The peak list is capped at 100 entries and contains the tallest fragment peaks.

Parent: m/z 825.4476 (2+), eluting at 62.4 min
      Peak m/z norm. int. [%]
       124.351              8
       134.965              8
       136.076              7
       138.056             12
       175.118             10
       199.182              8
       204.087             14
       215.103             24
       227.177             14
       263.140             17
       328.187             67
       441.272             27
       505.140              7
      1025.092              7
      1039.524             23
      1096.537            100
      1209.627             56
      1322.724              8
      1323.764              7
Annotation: [(175.118, "y1 +R"), (1039.524, "y11"), (1096.537, "y12 +G"), (1209.627, "y13 +L"), (1322.724, "y14 +I"), (215.103, "b2 +DV"), (328.187, "b3 +I"), (441.272, "b4 +I"), (199.182, "int(II-CO)"), (227.177, "int(II)"), (136.076, "immonium Y")]
First choice: DVIILGGGSSGTYAAIR
Conf.: probable, 90%
PTMs: none
Molecular formula: C72H120N20O24
Monoisotopic mass: 1648.8784 Da
Mass error: +1.3 ppm
Neutral mass: 1648.881 Da
Order not fixed by the main ion series: D1-V2, G7-I16

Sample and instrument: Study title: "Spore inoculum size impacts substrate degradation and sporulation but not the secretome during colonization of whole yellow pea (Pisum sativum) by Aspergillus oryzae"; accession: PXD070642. Species listed for the study: Lathyrus oleraceus and Aspergillus oryzae RIB40. Recorded for this sample: material: aqueous extract of colonized pea; time: 7 days; medium: whole yellow pea (solid-state fermentation). Digestion protease: trypsin. Instrument for these spectra: Orbitrap Exploris 480.